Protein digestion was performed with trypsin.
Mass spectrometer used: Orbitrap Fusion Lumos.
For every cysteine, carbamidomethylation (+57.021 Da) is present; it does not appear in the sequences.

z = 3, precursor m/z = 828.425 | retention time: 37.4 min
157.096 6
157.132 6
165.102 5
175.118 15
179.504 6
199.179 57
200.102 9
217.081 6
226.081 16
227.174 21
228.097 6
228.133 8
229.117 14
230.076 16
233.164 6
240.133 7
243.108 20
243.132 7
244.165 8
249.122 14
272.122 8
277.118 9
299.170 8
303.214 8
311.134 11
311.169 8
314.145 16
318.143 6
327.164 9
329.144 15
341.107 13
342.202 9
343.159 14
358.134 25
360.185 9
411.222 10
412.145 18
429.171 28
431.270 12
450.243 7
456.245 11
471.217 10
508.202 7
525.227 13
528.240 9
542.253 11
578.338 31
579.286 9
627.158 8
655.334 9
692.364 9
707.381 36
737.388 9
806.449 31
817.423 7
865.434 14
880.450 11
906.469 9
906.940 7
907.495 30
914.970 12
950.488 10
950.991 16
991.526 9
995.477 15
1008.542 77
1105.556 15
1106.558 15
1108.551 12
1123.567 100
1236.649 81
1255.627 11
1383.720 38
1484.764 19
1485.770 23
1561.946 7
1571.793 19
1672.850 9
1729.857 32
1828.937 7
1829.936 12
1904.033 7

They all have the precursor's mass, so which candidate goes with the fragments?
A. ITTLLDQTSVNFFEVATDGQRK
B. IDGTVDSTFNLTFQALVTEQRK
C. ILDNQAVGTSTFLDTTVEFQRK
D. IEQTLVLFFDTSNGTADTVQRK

C. Matched b and y ions by option: 2 for A, 3 for B, 23 for C and 3 for D.

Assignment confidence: 0.99
Peak identities: y2 (303.214), y3 (431.270), y4 (578.338), y5 (707.381), y6 (806.449), y7 (907.495), y8 (1008.542), y9 (1123.567), y10 (1236.649), y11 (1383.720), y11++ (692.364), y12 (1484.764), y13 (1571.793), y14 (1672.850), y15 (1729.857), y15++ (865.434), y16 (1828.937), y16++ (914.970), y17++ (950.488), b2 (227.174), b3 (342.202), b4 (456.245), b6 (655.334), y9-H2O (1105.556), a2 (199.179), internal-VG (157.096), internal-QA (200.102), internal-DT (217.081), internal-AVG (228.133), internal-LD (229.117), internal-DN (230.076), internal-NQ (243.108), internal-TF (249.122), internal-EF (277.118), internal-QAV (299.170), internal-NQA (314.145), internal-LDN (343.159), internal-DNQ (358.134), internal-DNQA (429.171), internal-LDNQ (471.217), y17++ 13C (950.991), y9-H2O 13C (1106.558), y12 13C (1485.770), y16 13C (1829.936)